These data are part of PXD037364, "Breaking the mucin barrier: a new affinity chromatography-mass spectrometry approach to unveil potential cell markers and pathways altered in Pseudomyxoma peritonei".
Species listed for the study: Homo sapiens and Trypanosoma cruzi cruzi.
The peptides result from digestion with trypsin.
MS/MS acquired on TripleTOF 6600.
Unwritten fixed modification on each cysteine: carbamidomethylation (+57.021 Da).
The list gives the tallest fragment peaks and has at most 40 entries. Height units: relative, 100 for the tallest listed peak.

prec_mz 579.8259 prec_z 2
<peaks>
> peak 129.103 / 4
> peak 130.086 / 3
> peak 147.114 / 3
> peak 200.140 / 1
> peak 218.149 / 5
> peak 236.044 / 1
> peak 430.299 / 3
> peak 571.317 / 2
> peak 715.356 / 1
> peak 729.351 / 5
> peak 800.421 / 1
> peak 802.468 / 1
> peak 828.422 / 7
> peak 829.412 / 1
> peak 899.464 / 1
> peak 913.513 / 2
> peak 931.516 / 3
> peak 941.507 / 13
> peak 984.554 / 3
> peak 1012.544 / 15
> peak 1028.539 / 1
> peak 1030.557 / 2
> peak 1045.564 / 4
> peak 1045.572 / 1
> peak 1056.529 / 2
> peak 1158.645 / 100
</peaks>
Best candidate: INETRDVLAK [very strong]
Mods: none
Elemental formula: C49H87N15O17
Theoretical neutral mass: 1157.6404 Da
Bond coverage: 7 of 9
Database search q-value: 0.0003
Protein's organism: Homo sapiens
Marked peaks:
| m/z | ion |
|---|---|
| 129.10 | y1-H2O |
| 130.09 | y1-NH3 |
| 147.11 | y1 |
| 200.14 | a2 |
| 218.15 | y2 |
| 430.30 | y4 |
| 571.32 | p-NH3++ |
| 729.35 | b6 |
| 800.42 | a7 |
| 802.47 | y7 |
| 828.42 | b7 |
| 913.51 | y8-H2O |
| 931.52 | y8 |
| 941.51 | b8 |
| 1012.54 | b9 |
| 1028.54 | y9-NH3 |
| 1045.56 | y9 |
| 1158.65 | p |